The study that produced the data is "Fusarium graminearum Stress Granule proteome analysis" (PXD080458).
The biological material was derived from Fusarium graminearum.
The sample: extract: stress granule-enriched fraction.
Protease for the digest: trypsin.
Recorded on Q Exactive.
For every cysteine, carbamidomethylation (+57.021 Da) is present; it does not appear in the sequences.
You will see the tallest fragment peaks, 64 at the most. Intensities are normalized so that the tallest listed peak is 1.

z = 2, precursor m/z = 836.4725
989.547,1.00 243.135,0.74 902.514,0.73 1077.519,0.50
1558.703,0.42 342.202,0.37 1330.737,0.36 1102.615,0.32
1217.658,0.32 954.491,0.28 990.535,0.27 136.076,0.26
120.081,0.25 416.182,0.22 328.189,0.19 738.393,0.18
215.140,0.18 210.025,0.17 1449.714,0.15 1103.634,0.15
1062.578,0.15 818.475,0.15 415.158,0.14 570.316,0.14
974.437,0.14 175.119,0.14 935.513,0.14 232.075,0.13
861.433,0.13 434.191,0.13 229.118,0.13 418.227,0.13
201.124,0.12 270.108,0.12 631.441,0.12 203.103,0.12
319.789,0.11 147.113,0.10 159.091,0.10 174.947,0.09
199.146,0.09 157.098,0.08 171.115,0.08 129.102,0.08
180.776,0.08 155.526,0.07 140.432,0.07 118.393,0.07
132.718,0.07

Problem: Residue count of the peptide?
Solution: Residues: 15.

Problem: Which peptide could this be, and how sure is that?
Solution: LEVLDISPVFAEAIR (99%)

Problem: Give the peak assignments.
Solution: 989.547 y9; 243.135 b2; 902.514 y8; 342.202 b3; 1330.737 y12; 1217.658 y11; 120.081 imm(F); 328.189 int VLD; 215.140 a2; 570.316 b5; 175.119 y1; 229.118 int EV; 201.124 int IS

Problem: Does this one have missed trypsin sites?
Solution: None.

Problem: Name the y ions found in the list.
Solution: y1, y8, y9, y11 and y12.